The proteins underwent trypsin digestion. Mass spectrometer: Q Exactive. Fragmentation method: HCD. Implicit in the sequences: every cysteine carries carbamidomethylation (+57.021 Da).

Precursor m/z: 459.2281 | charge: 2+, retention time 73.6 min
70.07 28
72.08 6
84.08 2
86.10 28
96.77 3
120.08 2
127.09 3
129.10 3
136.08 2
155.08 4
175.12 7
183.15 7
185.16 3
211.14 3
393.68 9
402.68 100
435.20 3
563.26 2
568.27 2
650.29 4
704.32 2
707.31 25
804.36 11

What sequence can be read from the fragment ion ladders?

The precursor m/z of 459.2281 at charge 2+ translates to a neutral mass of 916.442 Da.

From a start of water plus a proton (19.018), the y ions read from the C-terminal end:
y1 175.12: +156.10 = R
y3 435.20: +260.08 = possibly E + M
y4 563.26: +128.06 = Q
y5 650.29: +87.03 = S
y6 707.31: +57.02 = G
y7 804.36: +97.05 = P
Interval from the last y ion to the full peptide (MH+): 113.09 = L/I

These steps get as far as LPGSQ<260.08>R, leaving the gaps open. Leu and Ile weigh the same, so both are written L.

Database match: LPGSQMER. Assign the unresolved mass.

260.08: ME, 260.083 by calculation
The peptide's calculated mass is 916.444 Da.

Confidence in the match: confident, 99%
Interpreted peaks: 70.07: imm. P, 86.10: imm. L/I, 127.09: int. PG-CO, 155.08: int. PG, 175.12: y1+, 183.15: a2+, 211.14: b2+, 393.68: y7-H2O++, 402.68: y7++, 435.20: y3+, 563.26: y4+, 650.29: y5+, 707.31: y6+, 804.36: y7+